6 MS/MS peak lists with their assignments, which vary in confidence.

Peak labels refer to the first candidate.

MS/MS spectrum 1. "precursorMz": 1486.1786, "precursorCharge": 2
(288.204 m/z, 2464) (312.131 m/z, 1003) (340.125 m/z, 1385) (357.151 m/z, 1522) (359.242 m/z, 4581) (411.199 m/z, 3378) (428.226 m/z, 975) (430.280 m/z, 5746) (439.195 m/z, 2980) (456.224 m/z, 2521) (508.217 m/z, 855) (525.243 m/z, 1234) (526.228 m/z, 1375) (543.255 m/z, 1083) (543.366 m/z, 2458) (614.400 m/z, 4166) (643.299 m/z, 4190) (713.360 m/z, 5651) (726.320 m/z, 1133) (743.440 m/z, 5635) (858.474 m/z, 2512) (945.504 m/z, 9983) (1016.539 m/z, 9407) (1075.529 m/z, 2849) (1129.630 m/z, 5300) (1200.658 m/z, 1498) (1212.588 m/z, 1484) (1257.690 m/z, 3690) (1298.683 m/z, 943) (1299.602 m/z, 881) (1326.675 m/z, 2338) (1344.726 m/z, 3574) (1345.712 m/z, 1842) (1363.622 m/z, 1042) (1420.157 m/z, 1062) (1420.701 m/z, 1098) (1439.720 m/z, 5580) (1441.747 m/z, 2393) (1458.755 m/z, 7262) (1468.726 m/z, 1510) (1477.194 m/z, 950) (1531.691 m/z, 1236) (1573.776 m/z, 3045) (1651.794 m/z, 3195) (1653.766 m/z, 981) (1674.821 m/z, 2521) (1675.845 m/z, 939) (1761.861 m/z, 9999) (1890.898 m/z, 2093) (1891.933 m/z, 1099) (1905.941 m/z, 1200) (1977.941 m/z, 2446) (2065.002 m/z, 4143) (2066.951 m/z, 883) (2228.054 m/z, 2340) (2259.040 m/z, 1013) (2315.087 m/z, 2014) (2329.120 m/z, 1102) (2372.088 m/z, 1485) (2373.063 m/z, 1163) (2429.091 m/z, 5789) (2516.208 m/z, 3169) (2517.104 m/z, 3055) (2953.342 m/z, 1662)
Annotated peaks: no assignments
Proposed peptides: no peptide assigned

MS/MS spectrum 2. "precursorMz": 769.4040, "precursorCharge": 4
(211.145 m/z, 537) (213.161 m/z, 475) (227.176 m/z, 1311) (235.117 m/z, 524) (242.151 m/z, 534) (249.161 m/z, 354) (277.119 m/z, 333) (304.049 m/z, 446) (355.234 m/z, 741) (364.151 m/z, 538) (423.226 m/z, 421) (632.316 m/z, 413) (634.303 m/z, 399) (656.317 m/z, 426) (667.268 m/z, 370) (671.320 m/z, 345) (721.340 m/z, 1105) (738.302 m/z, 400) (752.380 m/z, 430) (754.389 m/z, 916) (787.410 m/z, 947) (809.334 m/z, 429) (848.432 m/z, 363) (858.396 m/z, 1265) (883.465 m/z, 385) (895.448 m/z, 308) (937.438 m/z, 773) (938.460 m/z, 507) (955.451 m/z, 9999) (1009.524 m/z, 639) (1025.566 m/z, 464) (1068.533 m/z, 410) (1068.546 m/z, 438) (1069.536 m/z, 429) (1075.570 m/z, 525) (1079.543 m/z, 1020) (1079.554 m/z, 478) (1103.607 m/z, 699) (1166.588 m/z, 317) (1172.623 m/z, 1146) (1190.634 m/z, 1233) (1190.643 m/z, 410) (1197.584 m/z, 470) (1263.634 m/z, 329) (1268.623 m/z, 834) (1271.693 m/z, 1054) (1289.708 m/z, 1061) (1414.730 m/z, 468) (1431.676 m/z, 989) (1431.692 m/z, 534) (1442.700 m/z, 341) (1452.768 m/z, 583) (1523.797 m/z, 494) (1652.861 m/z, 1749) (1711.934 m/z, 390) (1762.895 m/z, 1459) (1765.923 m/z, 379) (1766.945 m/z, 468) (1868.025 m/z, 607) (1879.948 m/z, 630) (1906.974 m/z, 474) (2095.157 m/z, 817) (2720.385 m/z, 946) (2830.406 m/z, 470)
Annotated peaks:
y6 634.303
y7 +S 721.340
y8 +H 858.396
y9 +P 955.451
y10 +I 1068.533
y11 +E 1197.584
y12 +A 1268.623
y13 +Y 1431.676
y25 2720.385
b2 +LL 227.176
b3 +Q 355.234
b23²⁺ 1271.693
y9-H2O 937.438
y26-H2O 2830.406
internal PI 211.145
internal PH 235.117
internal LQ 242.151
internal YAE 364.151
internal PHSTED 667.268
y10 isotope 1069.536
Proposed peptides: {"LLQPIIDRPGPWASVYAEIPHSTEDAAK": "90%"}
Backbone bonds with an ion: 11 of 27 | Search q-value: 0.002 | Protein: Peptide chain release factor 1 (SRIMR7_36285, A0ABY3ZBE1)

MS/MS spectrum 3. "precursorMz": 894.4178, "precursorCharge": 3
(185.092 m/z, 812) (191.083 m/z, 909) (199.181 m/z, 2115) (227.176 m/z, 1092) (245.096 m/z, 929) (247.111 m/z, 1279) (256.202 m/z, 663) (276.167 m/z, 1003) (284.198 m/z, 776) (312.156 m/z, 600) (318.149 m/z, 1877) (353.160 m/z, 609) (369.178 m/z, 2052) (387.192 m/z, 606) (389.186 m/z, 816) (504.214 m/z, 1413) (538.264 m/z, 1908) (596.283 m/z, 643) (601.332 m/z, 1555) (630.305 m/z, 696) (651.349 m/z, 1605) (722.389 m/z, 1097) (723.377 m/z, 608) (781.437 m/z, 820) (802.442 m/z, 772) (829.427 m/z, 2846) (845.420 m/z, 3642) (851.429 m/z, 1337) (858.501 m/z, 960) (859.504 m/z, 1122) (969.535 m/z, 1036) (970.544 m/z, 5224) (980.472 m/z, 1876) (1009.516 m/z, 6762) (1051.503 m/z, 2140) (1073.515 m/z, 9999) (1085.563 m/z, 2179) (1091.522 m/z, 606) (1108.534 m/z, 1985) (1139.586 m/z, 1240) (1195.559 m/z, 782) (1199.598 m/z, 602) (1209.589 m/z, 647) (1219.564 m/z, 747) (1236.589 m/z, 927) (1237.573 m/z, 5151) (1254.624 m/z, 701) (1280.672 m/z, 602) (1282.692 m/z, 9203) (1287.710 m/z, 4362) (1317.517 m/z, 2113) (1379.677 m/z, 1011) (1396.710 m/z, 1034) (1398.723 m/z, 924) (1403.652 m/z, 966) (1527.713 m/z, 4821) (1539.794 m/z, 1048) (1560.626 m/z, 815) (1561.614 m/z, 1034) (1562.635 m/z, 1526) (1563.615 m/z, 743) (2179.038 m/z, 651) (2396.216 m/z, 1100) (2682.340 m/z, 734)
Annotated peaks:
y5 601.332
y7 +PM[Oxidation] 845.420
y9 +PM 1073.515
y10²⁺ +W 630.305
b5 538.264
b6 +I 651.349
b7 +A 722.389
b8 +E 851.429
b9 +E 980.472
b10 +A 1051.503
b11 +G 1108.534
b12 +E 1237.573
y9-CH4SO 1009.516
y12-CH4SO 1379.677
b12-H2O 1219.564
b14-H2O 1403.652
Proposed peptides: {"ASLHEIAEEAGEPSWPMPM[Oxidation]PSELR isolated at M+1": "75%", "ASLHEIAEEAGEPSWPM[Oxidation]PMPSELR isolated at M+1": "25%"}
Protein: Probable cytosol aminopeptidase (pepA, A0ABY3Z7W7)

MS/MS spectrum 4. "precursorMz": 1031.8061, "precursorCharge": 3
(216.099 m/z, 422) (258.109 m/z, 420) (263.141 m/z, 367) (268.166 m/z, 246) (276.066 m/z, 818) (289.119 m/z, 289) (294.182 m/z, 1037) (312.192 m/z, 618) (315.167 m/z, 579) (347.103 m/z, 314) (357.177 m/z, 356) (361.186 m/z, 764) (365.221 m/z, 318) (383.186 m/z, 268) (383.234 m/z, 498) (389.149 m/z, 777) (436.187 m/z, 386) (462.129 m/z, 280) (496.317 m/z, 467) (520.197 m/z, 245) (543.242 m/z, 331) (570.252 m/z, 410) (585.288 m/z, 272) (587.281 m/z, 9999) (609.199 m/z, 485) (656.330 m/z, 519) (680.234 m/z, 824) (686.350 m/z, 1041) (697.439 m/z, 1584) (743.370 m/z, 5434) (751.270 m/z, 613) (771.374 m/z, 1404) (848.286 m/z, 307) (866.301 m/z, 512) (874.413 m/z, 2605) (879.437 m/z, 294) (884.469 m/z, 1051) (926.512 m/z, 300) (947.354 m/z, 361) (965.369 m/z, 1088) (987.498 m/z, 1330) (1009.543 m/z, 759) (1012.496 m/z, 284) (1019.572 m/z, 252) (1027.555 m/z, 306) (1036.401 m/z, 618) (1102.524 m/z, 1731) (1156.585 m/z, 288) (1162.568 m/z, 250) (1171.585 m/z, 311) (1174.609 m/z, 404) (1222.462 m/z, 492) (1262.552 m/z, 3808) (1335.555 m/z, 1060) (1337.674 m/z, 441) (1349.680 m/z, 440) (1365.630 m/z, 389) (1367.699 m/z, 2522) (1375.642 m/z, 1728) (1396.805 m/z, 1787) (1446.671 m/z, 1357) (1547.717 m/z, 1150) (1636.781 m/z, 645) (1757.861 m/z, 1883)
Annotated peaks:
y3 +ADR 361.186
y5 +PE 587.281
y6 +V 686.350
y7 +G 743.370
y8 +M 874.413
y9 +L 987.498
y10 +D 1102.524
y11 +C[Carbamidomethyl] 1262.552
y12 +I 1375.642
y13 +A 1446.671
y14 +T 1547.717
y16 +PL 1757.861
y16²⁺ 879.437
y22²⁺ 1171.585
b3 +GEC[Carbamidomethyl] 347.103
b4 +D 462.129
b5 +F 609.199
b6 +A 680.234
b7 +A 751.270
b8 +D 866.301
b9 +V 965.369
b10 +A 1036.401
b12 +AD 1222.462
b13 +I 1335.555
y5-NH3 570.252
y22-H2O²⁺ 1162.568
b8-H2O 848.286
b9-H2O 947.354
internal AAD 258.109
internal C[Carbamidomethyl]D 276.066
internal PLT-H2O 294.182
internal PLT 312.192
internal AADV 357.177
internal IC[Carbamidomethyl]D 389.149
internal PLTAI 496.317
Proposed peptides: {"GEC[Carbamidomethyl]DFAADVAADIPLTAIC[Carbamidomethyl]DLMGVPEADR isolated at M+1": "99%"}
Backbone bonds with an ion: 21 of 28 | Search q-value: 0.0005

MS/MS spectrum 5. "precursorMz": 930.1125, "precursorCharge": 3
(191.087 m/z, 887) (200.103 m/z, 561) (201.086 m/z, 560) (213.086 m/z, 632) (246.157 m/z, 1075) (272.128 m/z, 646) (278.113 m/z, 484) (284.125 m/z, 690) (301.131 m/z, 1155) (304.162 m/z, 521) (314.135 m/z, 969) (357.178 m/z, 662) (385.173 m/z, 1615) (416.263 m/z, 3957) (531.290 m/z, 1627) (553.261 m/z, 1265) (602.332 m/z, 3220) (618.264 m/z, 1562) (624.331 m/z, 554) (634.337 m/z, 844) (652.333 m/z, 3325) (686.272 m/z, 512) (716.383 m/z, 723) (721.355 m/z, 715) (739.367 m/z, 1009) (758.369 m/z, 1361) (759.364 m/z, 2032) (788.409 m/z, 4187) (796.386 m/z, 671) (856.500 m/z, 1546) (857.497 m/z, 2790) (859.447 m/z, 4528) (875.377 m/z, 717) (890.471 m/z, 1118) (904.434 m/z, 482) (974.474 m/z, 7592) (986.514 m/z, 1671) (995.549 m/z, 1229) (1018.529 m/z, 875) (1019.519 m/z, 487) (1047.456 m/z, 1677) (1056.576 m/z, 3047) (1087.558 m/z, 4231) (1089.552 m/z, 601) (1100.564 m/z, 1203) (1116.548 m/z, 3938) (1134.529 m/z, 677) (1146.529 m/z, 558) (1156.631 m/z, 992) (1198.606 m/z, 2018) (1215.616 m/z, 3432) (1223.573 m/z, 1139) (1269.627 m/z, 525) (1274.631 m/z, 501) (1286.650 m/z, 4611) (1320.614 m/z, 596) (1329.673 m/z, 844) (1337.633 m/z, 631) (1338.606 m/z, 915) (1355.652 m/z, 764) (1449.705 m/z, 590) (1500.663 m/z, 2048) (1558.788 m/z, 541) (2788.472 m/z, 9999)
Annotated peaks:
y2 +AR 246.157
y4 +GI 416.263
y5 +D 531.290
y6 +A 602.332
y7 +W 788.409
y8 +A 859.447
y9 +D 974.474
y10 +L 1087.558
y11 +Q 1215.616
y12 +A 1286.650
y13 +Y 1449.705
b3 +TPD 314.135
b4 +A 385.173
b6 +PA 553.261
b7 +V 652.333
b8 +S 739.367
b9 +G 796.386
b16 1500.663
y12-NH3 1269.627
b8-H2O 721.355
a4 357.178
internal AQ 200.103
internal PD 213.086
internal NY 278.113
internal PDA 284.125
Proposed peptides: {"TPDAPAVSGPDGSANYAQLDAWADGIAR isolated at M+2": "98%"}
Backbone bonds with an ion: 17 of 27 | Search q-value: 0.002 | Protein: Tyrocidine synthase 1 (tycA, A0ABY3ZDH1)

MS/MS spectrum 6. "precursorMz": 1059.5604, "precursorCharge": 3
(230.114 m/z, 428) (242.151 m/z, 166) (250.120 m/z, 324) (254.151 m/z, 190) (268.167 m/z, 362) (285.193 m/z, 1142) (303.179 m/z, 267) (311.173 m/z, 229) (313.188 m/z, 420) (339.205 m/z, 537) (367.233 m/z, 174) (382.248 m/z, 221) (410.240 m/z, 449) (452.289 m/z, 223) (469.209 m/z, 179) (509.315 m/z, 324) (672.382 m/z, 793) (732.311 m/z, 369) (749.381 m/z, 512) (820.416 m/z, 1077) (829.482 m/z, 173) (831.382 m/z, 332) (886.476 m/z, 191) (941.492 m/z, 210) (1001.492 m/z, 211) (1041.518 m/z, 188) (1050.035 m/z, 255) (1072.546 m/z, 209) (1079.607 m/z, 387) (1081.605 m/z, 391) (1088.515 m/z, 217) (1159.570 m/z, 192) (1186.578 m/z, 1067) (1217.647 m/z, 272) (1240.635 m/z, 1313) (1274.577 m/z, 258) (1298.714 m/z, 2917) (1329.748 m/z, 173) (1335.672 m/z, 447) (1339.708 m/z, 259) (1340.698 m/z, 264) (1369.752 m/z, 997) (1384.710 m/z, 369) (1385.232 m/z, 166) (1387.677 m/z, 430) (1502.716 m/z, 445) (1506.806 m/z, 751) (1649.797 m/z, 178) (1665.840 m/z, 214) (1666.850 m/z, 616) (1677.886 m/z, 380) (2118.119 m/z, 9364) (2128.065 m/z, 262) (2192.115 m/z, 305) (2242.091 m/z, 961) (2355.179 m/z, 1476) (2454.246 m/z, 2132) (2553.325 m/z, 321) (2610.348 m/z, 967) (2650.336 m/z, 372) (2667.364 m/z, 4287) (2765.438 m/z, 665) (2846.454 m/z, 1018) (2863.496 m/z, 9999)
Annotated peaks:
y3 +GAR 303.179
y7 672.382
y9 +VD 886.476
y11 +GE 1072.546
y12 +N 1186.578
y20 2128.065
y21 +N 2242.091
y22 +I 2355.179
y23 +V 2454.246
y24 +V 2553.325
y25 +G 2610.348
y26 +G 2667.364
y28 +PV 2863.496
b4 313.188
b5 +P 410.240
b6 +V 509.315
y26-NH3 2650.336
y28-NH3 2846.454
a4 285.193
a5 382.248
internal AGL 242.151
internal PVG 254.151
internal GLP 268.167
internal PVGG 311.173
internal AGLP 339.205
internal GLPV 367.233
Proposed peptides: {"AAGLPVGGVVINMTRPEVLDNGEVDIAANGAR isolated at M+1": "90%"}
Backbone bonds with an ion: 14 of 31 | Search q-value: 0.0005 | Protein: Arsenical pump-driving ATPase (arsA1, A0ABY3Z184)

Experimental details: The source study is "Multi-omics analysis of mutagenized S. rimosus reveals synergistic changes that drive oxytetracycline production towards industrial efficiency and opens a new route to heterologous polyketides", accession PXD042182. Source species: Streptomyces rimosus subsp. rimosus. Glass-bead lysis in ammonium bicarbonate, trifluoroethanol, DTT/iodoacetamide, trypsin digestion, SepPak cleanup; nanoLC C18 67 min gradient on Q Exactive Plus, data-dependent top 10 HCD; MaxQuant label-free quantification. Digestion: trypsin. Fragment peaks have been charge-reduced to 1+ wherever their charge could be determined.